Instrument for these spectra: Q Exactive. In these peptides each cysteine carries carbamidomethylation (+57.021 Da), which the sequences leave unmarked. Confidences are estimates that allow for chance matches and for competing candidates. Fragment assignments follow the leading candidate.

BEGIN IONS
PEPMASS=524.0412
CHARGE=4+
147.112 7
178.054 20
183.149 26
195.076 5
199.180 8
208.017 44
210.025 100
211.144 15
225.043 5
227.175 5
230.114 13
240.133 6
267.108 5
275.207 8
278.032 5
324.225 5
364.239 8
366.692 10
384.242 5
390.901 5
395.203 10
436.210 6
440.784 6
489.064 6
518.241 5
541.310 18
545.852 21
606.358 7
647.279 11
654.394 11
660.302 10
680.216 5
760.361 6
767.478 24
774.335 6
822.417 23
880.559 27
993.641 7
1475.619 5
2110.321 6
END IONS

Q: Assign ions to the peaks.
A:
y1: 147.11
b2: 230.11
y2: 275.21
PII internal: 324.23
y9+++: 364.24
y6++: 384.24
HEK internal: 395.20
y7++: 440.78
b4: 518.24
y4: 541.31
y9++: 545.85
b5: 647.28
y5: 654.39
b6: 760.36
y6: 767.48
y7: 880.56
y8: 993.64

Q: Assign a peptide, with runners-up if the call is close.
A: TQKCELENPIILIHEKK
Reliability: 0.99

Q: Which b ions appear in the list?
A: b2, b4, b5 and b6.

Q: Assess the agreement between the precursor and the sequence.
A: That is an error of +0.3 ppm, since the calculated m/z is 524.0410.